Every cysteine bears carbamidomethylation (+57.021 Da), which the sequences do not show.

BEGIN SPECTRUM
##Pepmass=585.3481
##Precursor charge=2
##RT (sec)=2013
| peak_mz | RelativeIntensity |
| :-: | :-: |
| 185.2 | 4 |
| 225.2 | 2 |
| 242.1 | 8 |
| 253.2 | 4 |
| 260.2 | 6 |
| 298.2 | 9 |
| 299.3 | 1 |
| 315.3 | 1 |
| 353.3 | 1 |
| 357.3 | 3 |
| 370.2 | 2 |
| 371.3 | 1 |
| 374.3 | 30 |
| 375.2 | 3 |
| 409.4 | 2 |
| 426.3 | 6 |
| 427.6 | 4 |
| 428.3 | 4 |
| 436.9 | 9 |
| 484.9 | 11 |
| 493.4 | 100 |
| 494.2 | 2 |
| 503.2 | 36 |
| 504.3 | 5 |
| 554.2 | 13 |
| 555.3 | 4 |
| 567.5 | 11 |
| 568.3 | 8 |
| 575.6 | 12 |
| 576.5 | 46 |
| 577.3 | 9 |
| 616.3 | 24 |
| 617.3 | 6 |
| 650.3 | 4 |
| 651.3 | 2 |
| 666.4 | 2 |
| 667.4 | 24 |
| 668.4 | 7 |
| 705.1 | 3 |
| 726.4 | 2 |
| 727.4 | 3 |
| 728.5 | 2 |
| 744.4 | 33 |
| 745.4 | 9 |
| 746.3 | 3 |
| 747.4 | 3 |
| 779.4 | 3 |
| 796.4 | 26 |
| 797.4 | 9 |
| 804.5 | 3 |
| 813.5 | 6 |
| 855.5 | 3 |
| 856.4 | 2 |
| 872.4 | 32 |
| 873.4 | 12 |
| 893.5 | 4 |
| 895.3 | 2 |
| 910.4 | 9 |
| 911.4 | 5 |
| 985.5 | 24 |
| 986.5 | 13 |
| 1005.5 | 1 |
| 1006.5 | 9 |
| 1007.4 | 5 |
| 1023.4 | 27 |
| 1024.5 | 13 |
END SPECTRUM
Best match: AILQEIQNLK
Posterior probability: 60%
Close rivals: AIQLEIQNLK - 15%
Two adjacent residues could be the other way round.
Interpreted peaks (best match): {"260.2": "y2", "374.3": "y3", "744.4": "y6", "872.4": "y7", "436.9": "y7 2+", "985.5": "y8", "493.4": "y8 2+", "185.2": "b2", "298.2": "b3", "426.3": "b4", "555.3": "b5", "668.4": "b6", "796.4": "b7", "910.4": "b8", "1023.4": "b9", "242.1": "y2-H2O", "357.3": "y3-NH3", "726.4": "y6-H2O", "727.4": "y6-NH3", "855.5": "y7-NH3", "650.3": "b6-H2O", "779.4": "b7-NH3", "893.5": "b8-NH3", "1005.5": "b9-H2O", "1006.5": "b9-NH3", "576.5": "p-H2O 2+", "577.3": "p-NH3 2+", "375.2": "y3 M+1", "728.5": "y6-NH3 M+1", "745.4": "y6 M+1", "797.4": "b7 M+1", "856.4": "y7-NH3 M+1", "873.4": "y7 M+1", "911.4": "b8 M+1", "986.5": "y8 M+1", "1007.4": "b9-NH3 M+1", "1024.5": "b9 M+1"}

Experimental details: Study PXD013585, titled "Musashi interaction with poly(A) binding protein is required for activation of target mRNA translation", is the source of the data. Taxonomy: Xenopus laevis. Proteolytic enzyme: trypsin. Mass spectrometer: LTQ Orbitrap Velos. Fragment m/z values are accurate only to about 0.5.